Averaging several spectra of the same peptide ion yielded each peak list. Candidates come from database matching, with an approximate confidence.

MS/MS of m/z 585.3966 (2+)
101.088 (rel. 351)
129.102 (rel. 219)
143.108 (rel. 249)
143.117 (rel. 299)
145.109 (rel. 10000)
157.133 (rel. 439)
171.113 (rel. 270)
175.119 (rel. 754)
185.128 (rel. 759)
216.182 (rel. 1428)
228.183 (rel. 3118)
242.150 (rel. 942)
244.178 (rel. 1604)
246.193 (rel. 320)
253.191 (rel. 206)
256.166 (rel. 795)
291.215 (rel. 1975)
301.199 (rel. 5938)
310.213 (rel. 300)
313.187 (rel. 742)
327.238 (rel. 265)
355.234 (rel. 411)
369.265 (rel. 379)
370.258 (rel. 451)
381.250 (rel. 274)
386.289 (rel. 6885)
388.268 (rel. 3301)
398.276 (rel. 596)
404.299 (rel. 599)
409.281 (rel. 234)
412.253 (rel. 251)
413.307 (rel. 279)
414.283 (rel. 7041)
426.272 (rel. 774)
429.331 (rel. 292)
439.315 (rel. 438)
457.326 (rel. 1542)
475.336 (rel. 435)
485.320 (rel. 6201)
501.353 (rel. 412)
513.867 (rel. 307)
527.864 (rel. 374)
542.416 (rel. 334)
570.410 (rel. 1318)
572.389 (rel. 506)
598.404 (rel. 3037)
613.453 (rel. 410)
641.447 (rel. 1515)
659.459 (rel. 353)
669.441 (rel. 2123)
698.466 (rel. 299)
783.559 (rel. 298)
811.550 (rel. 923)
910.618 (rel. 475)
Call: [iTRAQ4plex]-VGLALALK[iTRAQ4plex]P (50%); alternatively [iTRAQ4plex]-VGIALALK[iTRAQ4plex]P (50%)
Mass alone cannot separate the I and L versions.
Peak identities for the first candidate:
ion	m/z
y2 +K[iTRAQ4plex]P	388.27
y3 +L	501.35
y4 +A	572.39
b1 +[iTRAQ4plex]-V	244.18
b2 +G	301.20
b3 +L	414.28
b4 +A	485.32
b5 +L	598.40
b6 +A	669.44
b8²⁺ +LK[iTRAQ4plex]	527.86
y2-H2O	370.26
a1	216.18
a3	386.29
a4	457.33
a5	570.41
a6	641.45
int GL-CO	143.12
int LA-CO	157.13
int GL	171.11
int LA	185.13
int GLA	242.15
int ALA	256.17
int GLAL	355.23
intact tag	145.11

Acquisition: The biological source of the sample is Arabidopsis thaliana. Fragmentation = HCD.